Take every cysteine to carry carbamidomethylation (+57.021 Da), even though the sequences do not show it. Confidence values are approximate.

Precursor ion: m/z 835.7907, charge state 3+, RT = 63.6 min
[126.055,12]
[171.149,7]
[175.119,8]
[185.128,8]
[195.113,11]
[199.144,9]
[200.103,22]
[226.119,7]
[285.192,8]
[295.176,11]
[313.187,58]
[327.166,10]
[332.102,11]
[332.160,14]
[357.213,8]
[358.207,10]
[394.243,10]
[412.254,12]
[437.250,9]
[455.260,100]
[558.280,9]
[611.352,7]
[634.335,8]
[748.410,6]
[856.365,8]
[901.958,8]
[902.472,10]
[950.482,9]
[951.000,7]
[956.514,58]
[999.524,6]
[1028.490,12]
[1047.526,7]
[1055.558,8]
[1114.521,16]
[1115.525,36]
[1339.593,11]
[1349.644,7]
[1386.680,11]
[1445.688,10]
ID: QALVPPPPPGTPYELSLHGVPPGGK (90%)
Modified residues: none
Calculated monoisotopic mass: 2504.3427 Da
Precursor mass error: +3.0 ppm
Share of listed intensity explained: 44%
Bonds covered: 7 of 24
Precursor neutral mass: 2504.350 Da
What each peak is:
[126.055,12] (?)
[171.149,7] (?)
[175.119,8] (?)
[185.128,8] (internal AL)
[195.113,11] (internal PP)
[199.144,9] (?)
[200.103,22] (b(2)+)
[226.119,7] (?)
[285.192,8] (a(3)+)
[295.176,11] (b(3)-H2O+)
[313.187,58] (b(3)+)
[327.166,10] (?)
[332.102,11] (?)
[332.160,14] (?)
[357.213,8] (?)
[358.207,10] (y(4)+)
[394.243,10] (b(4)-H2O+)
[412.254,12] (b(4)+)
[437.250,9] (?)
[455.260,100] (y(5)+)
[558.280,9] (?)
[611.352,7] (y(7)+)
[634.335,8] (?)
[748.410,6] (y(8)+)
[856.365,8] (?)
[901.958,8] (?)
[902.472,10] (?)
[950.482,9] (?)
[951.000,7] (?)
[956.514,58] (?)
[999.524,6] (?)
[1028.490,12] (?)
[1047.526,7] (?)
[1055.558,8] (?)
[1114.521,16] (?)
[1115.525,36] (?)
[1339.593,11] (?)
[1349.644,7] (?)
[1386.680,11] (?)
[1445.688,10] (?)

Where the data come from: Species sampled: Homo sapiens. Recorded for this sample: clinical group: histologically normal; time: adult; material: ovary; extract: basic reversed-phase peptide fractionation; method: basic reversed-phase fractionation, LTQ Orbitrap Elite; fraction: 17. The digest was prepared with trypsin. Fragmentation technique: HCD.